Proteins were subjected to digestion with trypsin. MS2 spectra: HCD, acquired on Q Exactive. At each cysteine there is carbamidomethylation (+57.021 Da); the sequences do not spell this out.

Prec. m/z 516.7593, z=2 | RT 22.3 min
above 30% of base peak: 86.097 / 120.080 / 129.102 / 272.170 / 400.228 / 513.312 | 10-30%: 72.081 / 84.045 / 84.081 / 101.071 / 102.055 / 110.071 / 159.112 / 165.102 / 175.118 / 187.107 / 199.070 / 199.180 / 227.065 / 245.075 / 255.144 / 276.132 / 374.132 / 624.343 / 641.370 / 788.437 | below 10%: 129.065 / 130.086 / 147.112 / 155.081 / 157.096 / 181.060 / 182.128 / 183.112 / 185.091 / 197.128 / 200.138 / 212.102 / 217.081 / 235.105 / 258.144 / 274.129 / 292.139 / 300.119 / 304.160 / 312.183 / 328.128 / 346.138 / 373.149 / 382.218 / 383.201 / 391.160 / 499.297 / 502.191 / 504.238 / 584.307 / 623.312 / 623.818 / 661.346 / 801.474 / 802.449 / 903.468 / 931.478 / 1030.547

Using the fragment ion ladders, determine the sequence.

The uncharged mass of the precursor at m/z 516.7593 (2+) is 1031.504 Da.

y ladder, read from the C-terminal end, beginning with water plus a proton (19.018):
y1 175.118: +156.100 = R
y2 272.170: +97.052 = P
y3 400.228: +128.058 = Q
y4 513.312: +113.084 = L/I
y5 641.370: +128.058 = Q
y6 788.437: +147.067 = F
y7 903.468: +115.031 = D
Gap from the last y ion to MH+: 129.04 = E

With a calculated mass of 1031.504 Da, EDFQIQPR is the matched peptide. The steps do not tell L from I, so the letters chosen there are not shown by the ladders.

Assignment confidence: 99%
Interpreted peaks: 175.118 -> y1; 272.170 -> y2; 400.228 -> y3; 513.312 -> y4; 641.370 -> y5; 788.437 -> y6; 903.468 -> y7; 245.075 -> b2; 255.144 -> y2-NH3; 382.218 -> y3-H2O; 383.201 -> y3-NH3; 624.343 -> y5-NH3; 227.065 -> b2-H2O; 374.132 -> b3-H2O; 502.191 -> b4-H2O; 102.055 -> a1; 217.081 -> a2; 276.132 -> int(FQ); 391.160 -> int(DFQ); 84.045 -> immonium E-H2O; 86.097 -> immonium L/I; 101.071 -> immonium Q; 120.080 -> immonium F